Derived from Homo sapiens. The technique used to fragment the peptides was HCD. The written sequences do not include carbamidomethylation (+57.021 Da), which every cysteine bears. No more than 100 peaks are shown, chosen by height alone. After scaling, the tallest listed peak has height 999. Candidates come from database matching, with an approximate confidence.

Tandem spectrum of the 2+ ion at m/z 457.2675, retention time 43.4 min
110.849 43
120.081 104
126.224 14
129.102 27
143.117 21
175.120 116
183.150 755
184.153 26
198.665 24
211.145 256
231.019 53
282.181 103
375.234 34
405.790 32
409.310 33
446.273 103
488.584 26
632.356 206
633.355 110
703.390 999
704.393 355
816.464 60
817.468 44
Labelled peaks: y1 at 175.120 | y3 at 375.234 | y4 at 446.273 | y5 at 632.356 | y6 at 703.390 | y7 at 816.464 | b2 at 211.145 | b3 at 282.181 | a2 at 183.150 | a2+i at 184.153 | y5+i at 633.355 | y6+i at 704.393 | y7+i at 817.468
Rank 1: PIAWASLR
Assignment confidence: 99%
Modifications: none | Theoretical neutral mass: 912.5181 Da | Mass error: +2.5 ppm | Matched intensity: 89% | Backbone bonds with an ion: 6 of 7 | From protein: Zinc finger protein SNAI1 (SNAI1, O95863) | Protein's organism: Homo sapiens | Order not fixed by the main ion series: S6-L7